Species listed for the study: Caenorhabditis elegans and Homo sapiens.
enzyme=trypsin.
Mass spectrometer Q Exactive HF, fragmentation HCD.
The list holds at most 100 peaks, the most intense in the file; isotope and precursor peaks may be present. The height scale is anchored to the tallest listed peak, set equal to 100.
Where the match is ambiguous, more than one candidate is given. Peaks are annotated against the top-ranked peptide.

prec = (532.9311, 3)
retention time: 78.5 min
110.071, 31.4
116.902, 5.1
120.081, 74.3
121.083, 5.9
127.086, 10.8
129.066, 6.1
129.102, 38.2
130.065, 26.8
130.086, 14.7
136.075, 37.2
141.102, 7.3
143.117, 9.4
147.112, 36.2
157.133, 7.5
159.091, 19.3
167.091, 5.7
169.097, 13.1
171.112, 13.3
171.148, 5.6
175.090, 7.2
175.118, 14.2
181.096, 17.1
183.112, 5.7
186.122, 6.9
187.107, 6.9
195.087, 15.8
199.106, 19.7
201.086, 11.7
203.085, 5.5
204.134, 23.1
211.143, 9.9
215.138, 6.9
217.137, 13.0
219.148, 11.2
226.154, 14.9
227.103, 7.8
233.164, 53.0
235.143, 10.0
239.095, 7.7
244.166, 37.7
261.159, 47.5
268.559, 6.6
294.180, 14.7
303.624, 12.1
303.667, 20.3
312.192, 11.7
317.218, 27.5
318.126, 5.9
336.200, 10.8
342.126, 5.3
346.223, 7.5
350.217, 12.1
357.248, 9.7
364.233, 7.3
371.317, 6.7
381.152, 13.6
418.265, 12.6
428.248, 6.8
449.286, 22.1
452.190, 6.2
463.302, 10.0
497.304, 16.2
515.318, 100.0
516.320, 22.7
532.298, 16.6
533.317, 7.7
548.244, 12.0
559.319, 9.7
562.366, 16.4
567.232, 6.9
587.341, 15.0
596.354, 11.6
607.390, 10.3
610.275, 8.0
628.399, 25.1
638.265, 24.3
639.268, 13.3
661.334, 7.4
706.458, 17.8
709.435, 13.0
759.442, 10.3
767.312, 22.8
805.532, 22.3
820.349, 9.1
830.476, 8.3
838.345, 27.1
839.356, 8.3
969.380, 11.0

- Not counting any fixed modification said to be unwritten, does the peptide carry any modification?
  No, nothing to report.

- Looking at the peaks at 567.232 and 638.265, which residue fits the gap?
  The residue mass of alanine (A) is 71.037, which matches the gap of 71.033.

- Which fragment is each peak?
  imm(H) 110.071, y1-H2O 129.102, y1-NH3 130.086, y1 147.112, imm(W) 159.091, a2 167.091, y2-H2O 186.122, y2-NH3 187.107, b2 195.087, y2 204.134, internal LPT-H2O 294.180, internal LPT 312.192, y3 317.218, b4 381.152, y4 418.265, y5-H2O 497.304, y5 515.318, y5 iso1 516.320, b5 567.232, a6 610.275, y6 628.399, b6 638.265, b6 iso1 639.268, y7 759.442, b7 767.312, y8 830.476, b8 838.345, b9 969.380

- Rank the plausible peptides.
  GHGEWAEAMLPTLGK
ID confidence: 0.99

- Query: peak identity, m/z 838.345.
  Peak m/z 838.345 -> b8: the first 8 residues (GHGEWAEA), charge 1+.

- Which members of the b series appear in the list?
  b2, b4, b5, b6, b7, b8 and b9.